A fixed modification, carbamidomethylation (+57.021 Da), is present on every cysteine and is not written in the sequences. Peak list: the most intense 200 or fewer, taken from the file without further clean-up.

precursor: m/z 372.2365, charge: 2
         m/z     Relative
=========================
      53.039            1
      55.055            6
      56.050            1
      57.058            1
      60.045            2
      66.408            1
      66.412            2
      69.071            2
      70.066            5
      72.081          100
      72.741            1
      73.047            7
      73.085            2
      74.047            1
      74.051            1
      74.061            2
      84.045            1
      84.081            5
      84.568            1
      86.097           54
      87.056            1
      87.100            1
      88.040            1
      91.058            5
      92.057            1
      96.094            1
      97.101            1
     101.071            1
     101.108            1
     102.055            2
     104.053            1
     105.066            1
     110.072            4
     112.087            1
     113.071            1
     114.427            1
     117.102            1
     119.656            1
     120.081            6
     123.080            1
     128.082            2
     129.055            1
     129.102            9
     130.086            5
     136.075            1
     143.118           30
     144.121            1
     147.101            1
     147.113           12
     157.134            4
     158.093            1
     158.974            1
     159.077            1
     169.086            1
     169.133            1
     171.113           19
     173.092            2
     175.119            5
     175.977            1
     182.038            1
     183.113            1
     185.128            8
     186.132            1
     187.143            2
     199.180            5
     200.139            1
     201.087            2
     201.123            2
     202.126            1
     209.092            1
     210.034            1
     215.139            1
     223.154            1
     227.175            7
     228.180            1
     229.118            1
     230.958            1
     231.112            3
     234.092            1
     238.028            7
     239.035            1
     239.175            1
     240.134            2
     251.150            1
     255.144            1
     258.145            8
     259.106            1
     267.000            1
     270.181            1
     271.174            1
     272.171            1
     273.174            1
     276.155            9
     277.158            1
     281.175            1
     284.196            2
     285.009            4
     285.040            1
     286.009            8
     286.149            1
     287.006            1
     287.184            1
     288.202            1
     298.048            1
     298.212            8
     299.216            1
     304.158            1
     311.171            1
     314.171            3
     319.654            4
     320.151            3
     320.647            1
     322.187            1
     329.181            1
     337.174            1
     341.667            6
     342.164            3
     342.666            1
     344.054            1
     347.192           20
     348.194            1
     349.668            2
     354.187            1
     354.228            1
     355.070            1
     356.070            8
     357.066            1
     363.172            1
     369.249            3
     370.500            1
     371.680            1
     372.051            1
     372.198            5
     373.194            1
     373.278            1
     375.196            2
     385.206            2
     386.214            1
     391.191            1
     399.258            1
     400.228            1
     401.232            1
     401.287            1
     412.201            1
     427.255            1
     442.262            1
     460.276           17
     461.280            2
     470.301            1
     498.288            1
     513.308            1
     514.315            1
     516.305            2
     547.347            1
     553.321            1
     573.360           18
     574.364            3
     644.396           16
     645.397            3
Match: VAILAEK [0.99]
Chemical formula: C34H62N8O10
Theoretical neutral mass: 742.4589 Da
Mass error: -0.6 ppm
Intensity explained: 71%
Cleavages seen: 6 of 6
Neutral mass: 742.458 Da
Peak identities: 72.08: imm V, 73.09: imm V isotope, 84.05: imm E-H2O, 84.08: imm K-NH3, 86.10: imm L/I, 87.10: imm L/I isotope, 101.11: imm K, 102.06: imm E, 129.10: y1-H2O, 130.09: y1-NH3, 143.12: a2, 144.12: a2 isotope, 147.11: y1, 157.13: AI-CO internal, 171.11: b2, 173.09: AE-CO internal, 185.13: AI internal, 186.13: AI internal isotope, 199.18: IL-CO internal, 201.09: AE internal, 227.18: IL internal, 228.18: IL internal isotope, 258.15: y2-H2O, 276.16: y2, 277.16: y2 isotope, 284.20: b3, 287.18: y5++, 298.21: AIL internal, 299.22: AIL internal isotope, 314.17: LAE internal, 329.18: y3-H2O, 347.19: y3, 348.19: y3 isotope, 369.25: AILA internal, 427.26: ILAE internal, 442.26: y4-H2O, 460.28: y4, 461.28: y4 isotope, 573.36: y5, 574.36: y5 isotope, 644.40: y6, 645.40: y6 isotope

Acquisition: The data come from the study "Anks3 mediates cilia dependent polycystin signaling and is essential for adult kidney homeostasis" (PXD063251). Sampled organism(s): Mus musculus. Sample conditions: strain: Pkd1 flox/flox; Pax8rtTA; TetOCre; material: primary kidney cell culture; extract: anti-Anks3 immunoprecipitate, 75 kDa gel band. Proteins were cut into peptides with trypsin. Instrument: Q Exactive Plus.